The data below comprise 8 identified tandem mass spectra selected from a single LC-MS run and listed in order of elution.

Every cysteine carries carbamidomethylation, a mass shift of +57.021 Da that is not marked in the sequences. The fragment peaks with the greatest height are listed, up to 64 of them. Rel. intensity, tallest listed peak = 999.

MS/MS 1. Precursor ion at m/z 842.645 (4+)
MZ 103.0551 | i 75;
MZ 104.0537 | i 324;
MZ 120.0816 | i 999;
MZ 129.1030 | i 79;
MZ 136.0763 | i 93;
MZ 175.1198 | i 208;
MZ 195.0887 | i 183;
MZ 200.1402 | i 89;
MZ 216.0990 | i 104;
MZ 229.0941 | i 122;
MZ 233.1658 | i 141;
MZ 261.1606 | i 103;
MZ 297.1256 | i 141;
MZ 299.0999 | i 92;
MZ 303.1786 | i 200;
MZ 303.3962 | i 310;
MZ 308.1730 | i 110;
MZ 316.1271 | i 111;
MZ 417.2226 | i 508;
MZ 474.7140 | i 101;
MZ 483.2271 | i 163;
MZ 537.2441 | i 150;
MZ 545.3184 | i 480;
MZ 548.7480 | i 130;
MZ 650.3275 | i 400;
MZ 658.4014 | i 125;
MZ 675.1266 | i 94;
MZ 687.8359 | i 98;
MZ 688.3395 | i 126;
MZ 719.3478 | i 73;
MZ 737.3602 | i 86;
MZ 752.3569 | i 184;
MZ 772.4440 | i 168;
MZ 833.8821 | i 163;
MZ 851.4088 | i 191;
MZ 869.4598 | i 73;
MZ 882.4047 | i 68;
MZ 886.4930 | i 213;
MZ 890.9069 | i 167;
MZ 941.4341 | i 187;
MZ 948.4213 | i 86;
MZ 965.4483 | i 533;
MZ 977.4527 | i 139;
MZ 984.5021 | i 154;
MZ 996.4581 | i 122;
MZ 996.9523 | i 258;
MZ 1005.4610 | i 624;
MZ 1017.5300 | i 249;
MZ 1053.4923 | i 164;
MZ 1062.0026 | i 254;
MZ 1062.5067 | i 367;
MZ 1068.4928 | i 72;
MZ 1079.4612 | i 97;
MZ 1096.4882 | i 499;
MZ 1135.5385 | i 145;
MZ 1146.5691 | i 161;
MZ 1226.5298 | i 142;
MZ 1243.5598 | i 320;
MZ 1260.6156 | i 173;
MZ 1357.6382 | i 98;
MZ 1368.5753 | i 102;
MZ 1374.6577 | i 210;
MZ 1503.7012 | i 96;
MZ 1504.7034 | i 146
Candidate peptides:
  GHLDNISNNMFIGATNYENNEMNNIKNQR as its M+2 isotope | 0.99
Explained intensity: 89% | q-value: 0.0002 | Organism: Drosophila melanogaster | Order not fixed by the main ion series: G1-H2, D4-N5, G13-A14
Peak assignments: 104.0537 is Imm-M | 120.0816 is Imm-F | 136.0763 is Imm-Y | 175.1198 is y1 | 195.0887 is b2 | 216.0990 is int(TN) | 229.0941 is int(NN) | 233.1658 is int(FI-CO) | 261.1606 is int(FI) | 303.1786 is y2 | 308.1730 is b3 | 316.1271 is int(SNN) | 417.2226 is y3 | 474.7140 is b9-NH3^2 | 483.2271 is b9^2 | 537.2441 is b5 | 545.3184 is y4 | 548.7480 is b10^2 | 650.3275 is b6 | 658.4014 is y5 | 687.8359 is y11^2 | 688.3395 is y11^2 13C | 719.3478 is b7-H2O | 737.3602 is b7 | 752.3569 is y12^2 | 772.4440 is y6 | 833.8821 is y13^2 | 851.4088 is b8 | 869.4598 is y7-NH3 | 886.4930 is y7 | 890.9069 is y14^2 | 941.4341 is y15^2 | 948.4213 is b9-NH3 | 965.4483 is b9 | 996.4581 is b18^2 | 996.9523 is y17-NH3^2 | 1005.4610 is y17^2 | 1017.5300 is y8 | 1053.4923 is y18-NH3^2 | 1062.0026 is y18^2 | 1062.5067 is y18^2 13C | 1068.4928 is a10 | 1079.4612 is b10-NH3 | 1096.4882 is b10 | 1135.5385 is y19^2 | 1146.5691 is y9 | 1226.5298 is b11-NH3 | 1243.5598 is b11 | 1260.6156 is y10 | 1357.6382 is y11-NH3 | 1374.6577 is y11 | 1503.7012 is y12 | 1504.7034 is y12 13C

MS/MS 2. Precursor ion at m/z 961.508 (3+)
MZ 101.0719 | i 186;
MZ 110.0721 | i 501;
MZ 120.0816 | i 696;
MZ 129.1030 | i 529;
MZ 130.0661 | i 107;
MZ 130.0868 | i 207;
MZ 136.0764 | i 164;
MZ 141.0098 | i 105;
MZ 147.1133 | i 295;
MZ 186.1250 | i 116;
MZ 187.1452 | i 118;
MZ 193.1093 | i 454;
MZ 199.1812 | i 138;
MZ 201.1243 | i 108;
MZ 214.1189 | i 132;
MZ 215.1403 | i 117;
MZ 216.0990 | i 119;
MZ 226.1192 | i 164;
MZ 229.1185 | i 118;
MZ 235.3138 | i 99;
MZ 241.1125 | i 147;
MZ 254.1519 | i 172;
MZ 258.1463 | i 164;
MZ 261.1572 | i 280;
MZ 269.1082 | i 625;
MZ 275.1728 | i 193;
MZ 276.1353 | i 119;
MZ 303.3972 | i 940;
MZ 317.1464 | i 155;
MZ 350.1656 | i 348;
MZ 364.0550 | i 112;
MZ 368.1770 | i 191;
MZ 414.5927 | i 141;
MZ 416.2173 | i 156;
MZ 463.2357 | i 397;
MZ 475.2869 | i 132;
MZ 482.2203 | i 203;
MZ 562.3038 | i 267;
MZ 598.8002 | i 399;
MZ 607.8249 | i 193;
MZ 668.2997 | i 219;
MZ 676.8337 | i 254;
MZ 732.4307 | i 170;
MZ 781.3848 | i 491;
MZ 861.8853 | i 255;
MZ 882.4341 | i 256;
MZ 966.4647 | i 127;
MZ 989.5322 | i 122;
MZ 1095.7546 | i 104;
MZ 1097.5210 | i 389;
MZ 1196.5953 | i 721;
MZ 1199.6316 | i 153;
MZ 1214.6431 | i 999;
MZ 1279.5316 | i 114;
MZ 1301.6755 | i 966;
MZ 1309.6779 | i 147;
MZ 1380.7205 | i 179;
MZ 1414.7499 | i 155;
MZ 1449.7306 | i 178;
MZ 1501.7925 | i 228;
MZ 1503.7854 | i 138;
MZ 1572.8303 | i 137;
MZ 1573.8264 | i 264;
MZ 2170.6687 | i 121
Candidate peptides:
  HMVNWITTNVLASISPQQEKETLNK as its M+1 isotope | 0.99
Explained intensity: 67% | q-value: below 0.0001 | Organism: Drosophila melanogaster | Order not fixed by the main ion series: H1-M2, T8-N9, P16-Q17, Q18-E19, K20-E21, T22-L23
Peak assignments: 101.0719 is Imm-Q | 110.0721 is Imm-H | 129.1030 is y1-H2O | 130.0868 is y1-NH3 | 147.1133 is y1 | 186.1250 is int(VN-CO) | 187.1452 is int(IT-CO) | 201.1243 is int(SI) | 214.1189 is int(VN) | 215.1403 is int(IT) | 216.0990 is int(TN) | 226.1192 is int(PQ) | 241.1125 is a2 | 258.1463 is int(EK) | 261.1572 is y2 | 269.1082 is b2 | 317.1464 is int(TTN) | 350.1656 is b3-H2O | 368.1770 is b3 | 416.2173 is int(TTNV) | 475.2869 is y4 | 482.2203 is b4 | 598.8002 is b10^2 | 607.8249 is y10^2 | 668.2997 is b5 | 732.4307 is y6 | 781.3848 is b6 | 882.4341 is b7 | 989.5322 is y8 | 1097.5210 is b9 | 1196.5953 is b10 | 1214.6431 is y10 | 1301.6755 is y11 | 1309.6779 is b11 | 1380.7205 is b12 | 1414.7499 is y12 | 1449.7306 is b13-H2O | 1501.7925 is y13 | 1572.8303 is y14 | 1573.8264 is y14 13C

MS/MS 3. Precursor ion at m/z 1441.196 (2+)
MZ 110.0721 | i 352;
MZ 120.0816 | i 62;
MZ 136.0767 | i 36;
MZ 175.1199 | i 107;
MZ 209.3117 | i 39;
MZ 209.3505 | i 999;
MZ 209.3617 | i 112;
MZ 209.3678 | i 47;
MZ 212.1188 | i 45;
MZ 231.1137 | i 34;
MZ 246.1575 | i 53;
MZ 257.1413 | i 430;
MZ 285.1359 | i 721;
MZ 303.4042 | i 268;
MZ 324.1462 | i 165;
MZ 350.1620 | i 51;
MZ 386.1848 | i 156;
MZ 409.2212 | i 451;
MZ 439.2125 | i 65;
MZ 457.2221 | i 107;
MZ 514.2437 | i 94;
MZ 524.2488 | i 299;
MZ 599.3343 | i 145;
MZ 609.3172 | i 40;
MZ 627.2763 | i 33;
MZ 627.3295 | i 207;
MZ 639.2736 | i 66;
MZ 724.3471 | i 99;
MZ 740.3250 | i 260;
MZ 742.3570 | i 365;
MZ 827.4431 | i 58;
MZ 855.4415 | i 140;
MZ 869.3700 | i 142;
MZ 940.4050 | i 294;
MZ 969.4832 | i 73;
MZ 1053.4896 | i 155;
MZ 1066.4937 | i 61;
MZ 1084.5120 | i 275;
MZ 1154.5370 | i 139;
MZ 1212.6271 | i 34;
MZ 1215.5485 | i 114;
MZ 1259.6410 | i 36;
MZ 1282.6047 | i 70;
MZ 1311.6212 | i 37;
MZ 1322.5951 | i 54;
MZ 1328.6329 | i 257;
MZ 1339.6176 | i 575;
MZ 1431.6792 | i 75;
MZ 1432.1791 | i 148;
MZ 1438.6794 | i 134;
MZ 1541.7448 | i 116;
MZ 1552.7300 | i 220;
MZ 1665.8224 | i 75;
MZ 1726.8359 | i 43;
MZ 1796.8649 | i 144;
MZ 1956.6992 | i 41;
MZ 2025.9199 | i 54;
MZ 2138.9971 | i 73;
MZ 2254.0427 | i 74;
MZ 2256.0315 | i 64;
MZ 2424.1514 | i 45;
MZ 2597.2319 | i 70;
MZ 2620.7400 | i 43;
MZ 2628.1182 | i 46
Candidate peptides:
  HFTAGIDLNDMINVGQTLAETDDYAR as its M+1 isotope | 0.90
Explained intensity: 78% | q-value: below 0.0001 | Organism: Drosophila melanogaster | Order not fixed by the main ion series: H1-F2
Peak assignments: 110.0721 is Imm-H | 120.0816 is Imm-F | 136.0767 is Imm-Y | 175.1199 is y1 | 246.1575 is y2 | 257.1413 is a2 | 285.1359 is b2 | 386.1848 is b3 | 409.2212 is y3 | 439.2125 is b4-H2O | 457.2221 is b4 | 514.2437 is b5 | 524.2488 is y4 | 599.3343 is a6 | 609.3172 is b6-H2O | 627.3295 is b6 | 639.2736 is y5 | 724.3471 is b7-H2O | 740.3250 is y6 | 742.3570 is b7 | 827.4431 is a8 | 855.4415 is b8 | 869.3700 is y7 | 940.4050 is y8 | 969.4832 is b9 | 1053.4896 is y9 | 1066.4937 is b10-H2O | 1084.5120 is b10 | 1154.5370 is y10 | 1215.5485 is b11 | 1282.6047 is y11 | 1311.6212 is b12-NH3 | 1322.5951 is y12-NH3 | 1328.6329 is b12 | 1339.6176 is y12 | 1431.6792 is precursor-H2O^2 | 1432.1791 is precursor-NH3^2 | 1438.6794 is y13 | 1541.7448 is b14 | 1552.7300 is y14 | 1665.8224 is y15 | 1726.8359 is b16 | 1796.8649 is y16 | 2025.9199 is y18 | 2138.9971 is y19 | 2254.0427 is y20 | 2424.1514 is y22

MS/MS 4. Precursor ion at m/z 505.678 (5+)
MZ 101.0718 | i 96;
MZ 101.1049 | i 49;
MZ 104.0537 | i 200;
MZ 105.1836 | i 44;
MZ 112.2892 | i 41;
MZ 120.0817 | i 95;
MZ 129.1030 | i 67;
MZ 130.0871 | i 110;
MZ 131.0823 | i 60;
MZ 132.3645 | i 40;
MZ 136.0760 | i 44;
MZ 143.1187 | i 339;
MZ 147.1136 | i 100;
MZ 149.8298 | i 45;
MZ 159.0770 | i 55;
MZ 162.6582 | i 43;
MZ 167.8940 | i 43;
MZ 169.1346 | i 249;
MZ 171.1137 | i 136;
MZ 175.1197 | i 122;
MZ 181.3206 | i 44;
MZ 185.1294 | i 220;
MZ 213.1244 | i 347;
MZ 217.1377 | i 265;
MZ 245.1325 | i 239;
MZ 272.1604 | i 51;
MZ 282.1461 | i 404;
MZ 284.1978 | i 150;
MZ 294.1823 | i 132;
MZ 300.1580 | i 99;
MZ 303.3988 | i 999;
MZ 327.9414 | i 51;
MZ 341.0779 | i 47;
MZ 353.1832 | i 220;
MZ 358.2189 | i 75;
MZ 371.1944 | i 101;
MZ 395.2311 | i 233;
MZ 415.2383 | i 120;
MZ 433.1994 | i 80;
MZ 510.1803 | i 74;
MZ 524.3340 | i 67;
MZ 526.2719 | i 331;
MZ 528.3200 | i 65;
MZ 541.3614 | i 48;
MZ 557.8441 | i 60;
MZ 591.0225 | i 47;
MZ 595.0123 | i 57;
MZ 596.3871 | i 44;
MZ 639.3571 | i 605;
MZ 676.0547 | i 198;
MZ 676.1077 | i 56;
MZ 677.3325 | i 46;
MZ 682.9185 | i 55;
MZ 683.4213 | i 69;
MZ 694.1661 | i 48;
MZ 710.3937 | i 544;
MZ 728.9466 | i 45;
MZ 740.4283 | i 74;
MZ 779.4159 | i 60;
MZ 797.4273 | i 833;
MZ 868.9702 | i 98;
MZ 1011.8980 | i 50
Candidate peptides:
  GILMLMQPCDHIIEIAFPLRR as its M+1 isotope | 0.98
Explained intensity: 19% | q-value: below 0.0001 | Organism: Drosophila melanogaster | Order not fixed by the main ion series: G1-I2, M6-Q7, P8-C9, H11-I12, I13-F17, P18-R20
Peak assignments: 101.0718 is Imm-Q | 104.0537 is Imm-M | 120.0817 is Imm-F | 143.1187 is a2 | 171.1137 is b2 | 175.1197 is y1 | 284.1978 is b3 | 415.2383 is b4 | 524.3340 is y4-NH3 | 528.3200 is b5 | 541.3614 is y4 | 557.8441 is y9^2 | 682.9185 is y11^2 | 683.4213 is y11^2 13C | 740.4283 is y12^2 | 868.9702 is y14^2

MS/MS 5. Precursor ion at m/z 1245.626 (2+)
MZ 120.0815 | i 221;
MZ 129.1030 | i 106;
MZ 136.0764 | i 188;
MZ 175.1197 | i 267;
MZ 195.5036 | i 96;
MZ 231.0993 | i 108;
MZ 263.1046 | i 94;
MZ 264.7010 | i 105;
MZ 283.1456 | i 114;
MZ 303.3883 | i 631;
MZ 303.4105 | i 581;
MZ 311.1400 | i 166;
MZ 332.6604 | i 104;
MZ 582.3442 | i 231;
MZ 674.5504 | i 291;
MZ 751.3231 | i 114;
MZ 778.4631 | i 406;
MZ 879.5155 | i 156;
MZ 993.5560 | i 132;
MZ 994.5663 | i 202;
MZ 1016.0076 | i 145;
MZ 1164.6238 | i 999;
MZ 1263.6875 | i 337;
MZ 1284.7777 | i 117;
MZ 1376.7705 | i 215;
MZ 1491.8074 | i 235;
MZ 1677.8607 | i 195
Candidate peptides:
  FYTEDGVWDLVGNNTPVFFIR as its M+1 isotope | 0.99
Explained intensity: 64% | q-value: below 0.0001 | Organism: Drosophila melanogaster | Order not fixed by the main ion series: F1-Y2, T3-V7, G12-N13, P16-V17, F18-I20
Peak assignments: 120.0815 is Imm-F | 136.0764 is Imm-Y | 175.1197 is y1 | 231.0993 is int(TE) | 283.1456 is a2 | 311.1400 is b2 | 582.3442 is y4 | 778.4631 is y6 | 879.5155 is y7 | 993.5560 is y8 | 994.5663 is y8 13C | 1164.6238 is y10 | 1263.6875 is y11 | 1376.7705 is y12 | 1491.8074 is y13 | 1677.8607 is y14

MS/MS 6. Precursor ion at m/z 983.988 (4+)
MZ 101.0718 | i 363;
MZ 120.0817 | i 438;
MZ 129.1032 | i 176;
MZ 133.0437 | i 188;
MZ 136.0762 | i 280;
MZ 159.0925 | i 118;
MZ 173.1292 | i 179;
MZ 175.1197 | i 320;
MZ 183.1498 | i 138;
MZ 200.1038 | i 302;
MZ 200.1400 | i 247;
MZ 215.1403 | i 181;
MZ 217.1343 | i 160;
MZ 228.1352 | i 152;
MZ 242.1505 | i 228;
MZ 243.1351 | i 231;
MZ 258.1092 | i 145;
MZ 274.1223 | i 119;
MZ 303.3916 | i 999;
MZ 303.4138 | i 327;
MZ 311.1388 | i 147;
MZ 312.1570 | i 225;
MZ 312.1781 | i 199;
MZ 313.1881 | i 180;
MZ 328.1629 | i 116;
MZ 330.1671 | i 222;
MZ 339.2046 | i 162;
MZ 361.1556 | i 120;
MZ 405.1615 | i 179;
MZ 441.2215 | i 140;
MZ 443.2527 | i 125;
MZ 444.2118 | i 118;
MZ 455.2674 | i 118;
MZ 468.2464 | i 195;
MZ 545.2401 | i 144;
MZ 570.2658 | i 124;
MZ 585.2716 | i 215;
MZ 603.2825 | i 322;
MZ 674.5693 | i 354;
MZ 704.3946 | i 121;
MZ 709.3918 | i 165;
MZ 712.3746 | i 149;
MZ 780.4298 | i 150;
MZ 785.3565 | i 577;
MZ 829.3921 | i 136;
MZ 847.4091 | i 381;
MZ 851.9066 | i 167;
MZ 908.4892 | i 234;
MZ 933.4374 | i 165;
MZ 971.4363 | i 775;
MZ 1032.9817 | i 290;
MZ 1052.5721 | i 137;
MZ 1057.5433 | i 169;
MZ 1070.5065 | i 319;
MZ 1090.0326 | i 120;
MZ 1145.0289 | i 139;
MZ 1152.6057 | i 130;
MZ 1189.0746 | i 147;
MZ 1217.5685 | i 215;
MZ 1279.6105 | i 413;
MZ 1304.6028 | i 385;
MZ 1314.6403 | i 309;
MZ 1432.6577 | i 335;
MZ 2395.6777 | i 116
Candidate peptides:
  LESLCPFPIQELQAQLAQYGNVQSFVWSQEEHR as its M+1 isotope | 0.98
Explained intensity: 70% | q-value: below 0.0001 | Organism: Drosophila melanogaster | Order not fixed by the main ion series: L1-E2, P6-F7, P8-I9, Q10-E11, L12-Q13, A14-L16, A17-Q18, G20-V22, S28-Q29
Peak assignments: 101.0718 is Imm-Q | 120.0817 is Imm-F | 133.0437 is Imm-C(cam) | 136.0762 is Imm-Y | 159.0925 is Imm-W | 175.1197 is y1 | 200.1038 is int(QA) | 200.1400 is int(VQ-CO) | 215.1403 is a2 | 228.1352 is int(VQ) | 242.1505 is int(IQ) | 243.1351 is b2 | 258.1092 is int(QE) | 274.1223 is int(LC) | 312.1570 is b3-H2O | 312.1781 is y2 | 313.1881 is int(LQA) | 328.1629 is int(QAQ) | 330.1671 is b3 | 339.2046 is int(PIQ) | 361.1556 is int(SLC) | 405.1615 is int(CPF) | 441.2215 is y3 | 443.2527 is b4 | 455.2674 is int(PFPI) | 468.2464 is int(PIQE) | 570.2658 is y4 | 585.2716 is b5-H2O | 603.2825 is b5 | 709.3918 is int(PIQELQ) | 785.3565 is y6 | 829.3921 is b7-H2O | 847.4091 is b7 | 851.9066 is y14^2 | 933.4374 is y15^2 | 971.4363 is y7 | 1032.9817 is y17^2 | 1057.5433 is b9 | 1070.5065 is y8 | 1189.0746 is y20^2 | 1217.5685 is y9 | 1304.6028 is y10 | 1314.6403 is b11 | 1432.6577 is y11

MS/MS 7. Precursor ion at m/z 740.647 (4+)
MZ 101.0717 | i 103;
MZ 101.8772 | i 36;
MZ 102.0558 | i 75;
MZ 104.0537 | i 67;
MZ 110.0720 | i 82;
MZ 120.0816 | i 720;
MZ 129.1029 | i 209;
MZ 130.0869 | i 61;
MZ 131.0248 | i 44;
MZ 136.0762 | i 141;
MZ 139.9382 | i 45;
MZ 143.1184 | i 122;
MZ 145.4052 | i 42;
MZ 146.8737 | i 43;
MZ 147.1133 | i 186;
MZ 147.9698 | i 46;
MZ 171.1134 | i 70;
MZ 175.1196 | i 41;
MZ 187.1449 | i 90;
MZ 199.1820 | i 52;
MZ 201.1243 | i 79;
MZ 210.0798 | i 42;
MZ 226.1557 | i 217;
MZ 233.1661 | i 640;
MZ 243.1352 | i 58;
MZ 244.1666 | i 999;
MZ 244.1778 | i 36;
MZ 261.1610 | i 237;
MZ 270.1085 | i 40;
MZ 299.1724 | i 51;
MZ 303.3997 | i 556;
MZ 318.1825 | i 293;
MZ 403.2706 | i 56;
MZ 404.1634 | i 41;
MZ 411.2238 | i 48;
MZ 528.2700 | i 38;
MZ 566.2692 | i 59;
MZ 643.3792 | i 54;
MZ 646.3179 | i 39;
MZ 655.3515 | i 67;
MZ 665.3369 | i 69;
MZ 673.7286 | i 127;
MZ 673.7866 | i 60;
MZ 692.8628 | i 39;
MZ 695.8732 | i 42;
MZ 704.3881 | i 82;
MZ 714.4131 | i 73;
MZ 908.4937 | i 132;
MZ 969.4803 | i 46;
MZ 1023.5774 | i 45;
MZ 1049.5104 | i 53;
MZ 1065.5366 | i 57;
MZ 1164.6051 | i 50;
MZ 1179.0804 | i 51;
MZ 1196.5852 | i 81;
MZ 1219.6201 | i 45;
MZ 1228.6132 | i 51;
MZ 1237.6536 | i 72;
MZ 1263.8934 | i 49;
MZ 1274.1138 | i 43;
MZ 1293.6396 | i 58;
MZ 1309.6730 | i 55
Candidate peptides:
  IFGIQSFCKDLLEVADTLGHATQAVPK as its M+1 isotope | 0.90
Explained intensity: 66% | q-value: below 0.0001 | Order not fixed by the main ion series: I1-F2, I4-D10, L12-E13, V14-A15, D16-T17, G19-H20, T22-V25
Peak assignments: 101.0717 is Imm-Q | 102.0558 is Imm-E | 110.0720 is Imm-H | 120.0816 is Imm-F | 129.1029 is y1-H2O | 130.0869 is y1-NH3 | 143.1184 is int(GI-CO) | 147.1133 is y1 | 171.1134 is int(GI) | 226.1557 is y2-H2O | 233.1661 is a2 | 243.1352 is int(LE) | 244.1666 is y2 | 261.1610 is b2 | 299.1724 is int(GIQ) | 318.1825 is b3 | 404.1634 is int(CKD) | 643.3792 is y6 | 646.3179 is b11-H2O^2 | 695.8732 is y14-NH3^2 | 704.3881 is y14^2 | 714.4131 is y7 | 908.4937 is y9 | 969.4803 is b17^2 | 1196.5852 is b10 | 1237.6536 is y12 | 1309.6730 is b11

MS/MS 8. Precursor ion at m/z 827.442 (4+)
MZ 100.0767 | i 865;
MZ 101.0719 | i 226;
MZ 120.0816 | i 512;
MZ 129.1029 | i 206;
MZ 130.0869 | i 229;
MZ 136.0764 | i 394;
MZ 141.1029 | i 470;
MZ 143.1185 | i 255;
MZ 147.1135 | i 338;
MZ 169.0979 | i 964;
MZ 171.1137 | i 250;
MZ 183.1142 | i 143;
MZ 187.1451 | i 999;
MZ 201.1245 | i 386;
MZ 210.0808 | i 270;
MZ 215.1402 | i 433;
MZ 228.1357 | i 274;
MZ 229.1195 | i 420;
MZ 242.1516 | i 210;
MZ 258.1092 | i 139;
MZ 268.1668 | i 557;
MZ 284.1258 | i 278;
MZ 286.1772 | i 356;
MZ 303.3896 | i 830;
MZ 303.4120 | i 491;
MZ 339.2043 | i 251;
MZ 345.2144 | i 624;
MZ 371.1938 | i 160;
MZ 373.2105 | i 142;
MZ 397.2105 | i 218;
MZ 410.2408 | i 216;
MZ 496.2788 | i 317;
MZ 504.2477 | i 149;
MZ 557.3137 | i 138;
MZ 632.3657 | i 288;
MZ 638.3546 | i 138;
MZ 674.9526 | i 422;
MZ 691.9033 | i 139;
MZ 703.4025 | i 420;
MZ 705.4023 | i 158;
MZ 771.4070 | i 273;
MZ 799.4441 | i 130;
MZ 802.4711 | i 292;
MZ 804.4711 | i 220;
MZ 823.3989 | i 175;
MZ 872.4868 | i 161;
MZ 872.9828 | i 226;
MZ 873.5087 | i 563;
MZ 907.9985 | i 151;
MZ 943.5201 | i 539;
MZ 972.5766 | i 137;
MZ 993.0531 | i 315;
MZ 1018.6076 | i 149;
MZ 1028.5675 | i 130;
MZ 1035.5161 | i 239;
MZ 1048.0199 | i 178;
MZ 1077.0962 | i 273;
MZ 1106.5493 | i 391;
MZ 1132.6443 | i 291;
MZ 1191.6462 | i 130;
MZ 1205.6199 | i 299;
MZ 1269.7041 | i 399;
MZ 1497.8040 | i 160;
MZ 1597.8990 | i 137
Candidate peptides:
  EALQHLDEVAVQLEQSLGEAATVAVASSLPTK as its M+2 isotope | 0.85
Explained intensity: 25% | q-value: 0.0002 | Order not fixed by the main ion series: E1-V9, Q12-T22, S27-L29, P30-T31
Peak assignments: 101.0719 is Imm-Q | 129.1029 is y1-H2O | 130.0869 is y1-NH3 | 147.1135 is y1 | 242.1516 is int(AVA) | 258.1092 is int(GEA) | 286.1772 is a3 | 345.2144 is y3 | 371.1938 is int(QLE) | 632.3657 is y6 | 703.4025 is y7 | 802.4711 is y8 | 873.5087 is y9 | 972.5766 is y10 | 1035.5161 is b9 | 1106.5493 is b10 | 1205.6199 is b11

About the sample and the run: This sample is of Drosophila melanogaster origin. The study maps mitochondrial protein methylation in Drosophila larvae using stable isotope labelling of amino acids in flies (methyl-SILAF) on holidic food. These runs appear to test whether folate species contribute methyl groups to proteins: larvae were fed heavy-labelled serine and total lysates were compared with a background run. Larvae grown on holidic food with light or isotope-labelled serine; total larval proteins reduced, alkylated, trypsin-digested, desalted on C18; LC-MS/MS on Q Exactive HF. Proteins were digested with trypsin. Fragmentation used: HCD.